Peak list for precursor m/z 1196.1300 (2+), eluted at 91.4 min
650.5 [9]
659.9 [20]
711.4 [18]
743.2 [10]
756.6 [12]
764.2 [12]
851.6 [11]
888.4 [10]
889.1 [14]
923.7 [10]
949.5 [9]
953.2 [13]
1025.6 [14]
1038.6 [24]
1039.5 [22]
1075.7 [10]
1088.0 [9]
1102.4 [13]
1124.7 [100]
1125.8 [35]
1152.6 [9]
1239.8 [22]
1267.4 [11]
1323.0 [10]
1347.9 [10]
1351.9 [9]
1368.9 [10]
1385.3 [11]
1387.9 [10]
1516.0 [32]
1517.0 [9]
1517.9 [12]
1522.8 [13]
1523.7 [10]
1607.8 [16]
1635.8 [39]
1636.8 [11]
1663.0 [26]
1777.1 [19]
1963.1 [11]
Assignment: AQDTAELFFEDVRLPASALLGK 99%
Formula: C108H171N27O34; Theoretical neutral mass: 2390.2482 Da; Mass error: -1.1 ppm; Intensity explained: 61%; Cleavages seen: 9 of 21; Neutral mass: 2390.245 Da; Order not shown by the fragments: A1-A5, E6-L7, P15-K22
Peak assignments:
650.5 [9] unknown
659.9 [20] unknown
711.4 [18] b7-H2O
743.2 [10] unknown
756.6 [12] y8
764.2 [12] unknown
851.6 [11] y9-H2O
888.4 [10] unknown
889.1 [14] unknown
923.7 [10] unknown
949.5 [9] unknown
953.2 [13] y17++
1025.6 [14] y10
1038.6 [24] unknown
1039.5 [22] unknown
1075.7 [10] unknown
1088.0 [9] unknown
1102.4 [13] unknown
1124.7 [100] y11
1125.8 [35] y11 isotope
1152.6 [9] b10
1239.8 [22] y12
1267.4 [11] b11
1323.0 [10] unknown
1347.9 [10] unknown
1351.9 [9] unknown
1368.9 [10] y13
1385.3 [11] unknown
1387.9 [10] unknown
1516.0 [32] y14
1517.0 [9] y14 isotope
1517.9 [12] unknown
1522.8 [13] b13
1523.7 [10] b13 isotope
1607.8 [16] a14
1635.8 [39] b14
1636.8 [11] b14 isotope
1663.0 [26] y15
1777.1 [19] unknown
1963.1 [11] unknown

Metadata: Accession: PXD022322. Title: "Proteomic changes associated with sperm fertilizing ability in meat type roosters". The biological source of the sample is Gallus gallus. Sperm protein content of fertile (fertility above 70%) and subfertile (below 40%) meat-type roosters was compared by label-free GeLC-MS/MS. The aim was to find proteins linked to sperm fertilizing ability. The sample: material: spermatozoa. Enzymatic digestion was performed using trypsin. Instrument = LTQ Orbitrap Velos. MS2 resolution: low (0.5 m/z tolerance).